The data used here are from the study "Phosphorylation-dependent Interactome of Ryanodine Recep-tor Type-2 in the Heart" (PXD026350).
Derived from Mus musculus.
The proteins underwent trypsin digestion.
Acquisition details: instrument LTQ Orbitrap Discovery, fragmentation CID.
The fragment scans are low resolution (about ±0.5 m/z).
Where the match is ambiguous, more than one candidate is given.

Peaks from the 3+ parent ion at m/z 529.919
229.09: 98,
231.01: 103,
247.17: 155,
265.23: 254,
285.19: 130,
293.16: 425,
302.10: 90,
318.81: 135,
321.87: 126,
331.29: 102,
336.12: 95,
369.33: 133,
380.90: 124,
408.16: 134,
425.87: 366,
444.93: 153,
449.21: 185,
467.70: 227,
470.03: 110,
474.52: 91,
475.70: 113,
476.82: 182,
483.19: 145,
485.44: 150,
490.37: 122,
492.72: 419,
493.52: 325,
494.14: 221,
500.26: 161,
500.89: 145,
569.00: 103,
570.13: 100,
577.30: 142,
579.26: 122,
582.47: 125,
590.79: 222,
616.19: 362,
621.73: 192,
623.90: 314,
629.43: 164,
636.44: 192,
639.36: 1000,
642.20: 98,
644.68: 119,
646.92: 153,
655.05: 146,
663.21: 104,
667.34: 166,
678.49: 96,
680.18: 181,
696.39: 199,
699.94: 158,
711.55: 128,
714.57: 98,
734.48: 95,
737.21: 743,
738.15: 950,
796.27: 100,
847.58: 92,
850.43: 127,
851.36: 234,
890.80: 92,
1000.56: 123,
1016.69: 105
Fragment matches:
408.16,y3 +M(ox)NK
636.44,y5 +EV
737.21,y6 +T
850.43,y7 +L
425.87,y7^2
293.16,b2 +YE
667.34,b6
738.15,b7 +A
851.36,b8 +L
476.82,b9^2 +T
590.79,b11^2 +EV
639.36,y12-18^2 or a6
Match: YEGGYPALTEVM(ox)NK
P(correct): 99%
PTMs: oxidation on M12 | Theoretical neutral mass: 1586.7287 Da | Explained intensity: 38% | Backbone bonds with an ion: 6 of 13 | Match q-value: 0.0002 | Source protein: Protein NipSnap homolog 2 (Nipsnap2, O55126) | Organism: Mus musculus | Order not fixed by the main ion series: Y1-E2, G3-P6, E10-V11, M12-K14